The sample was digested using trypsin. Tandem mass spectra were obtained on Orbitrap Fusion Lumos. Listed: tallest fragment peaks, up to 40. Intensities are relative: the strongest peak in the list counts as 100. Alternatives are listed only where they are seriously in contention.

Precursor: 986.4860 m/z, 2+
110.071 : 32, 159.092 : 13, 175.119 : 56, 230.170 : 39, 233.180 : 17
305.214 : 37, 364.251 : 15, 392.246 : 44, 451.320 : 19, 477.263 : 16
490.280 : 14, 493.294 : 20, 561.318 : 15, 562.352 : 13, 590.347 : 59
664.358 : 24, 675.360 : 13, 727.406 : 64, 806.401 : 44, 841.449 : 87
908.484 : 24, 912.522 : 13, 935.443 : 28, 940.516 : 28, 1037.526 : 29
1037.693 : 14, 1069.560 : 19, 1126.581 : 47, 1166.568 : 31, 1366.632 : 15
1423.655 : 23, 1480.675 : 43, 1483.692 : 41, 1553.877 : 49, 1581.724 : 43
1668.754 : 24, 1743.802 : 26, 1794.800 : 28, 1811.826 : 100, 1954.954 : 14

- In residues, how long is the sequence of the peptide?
  16 residues long.

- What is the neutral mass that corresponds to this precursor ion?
  In daltons, 1970.957, from (m/z − 1.00728) × 2.

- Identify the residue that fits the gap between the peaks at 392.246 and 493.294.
  Taking the difference yields 101.048, in agreement with threonine (T), residue mass 101.048.

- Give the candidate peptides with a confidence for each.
  1. [TMTpro]-STGGGLMEEMNAMLAR (confidence 0.99)

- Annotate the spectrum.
  y1 175.119, y4 490.280, y5 561.318, y6 675.360, y7 806.401, y8 935.443, b1 392.246, b2 493.294, b5 664.358, b7 908.484, b8 1037.526, b9 1166.568, a1 364.251, tag ion 305.214

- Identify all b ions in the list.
  b1, b2, b5, b7, b8 and b9.

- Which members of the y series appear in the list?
  y1, y4, y5, y6, y7 and y8.

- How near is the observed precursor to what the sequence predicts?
  Theoretical m/z = 986.4847, thus error = +1.3 ppm.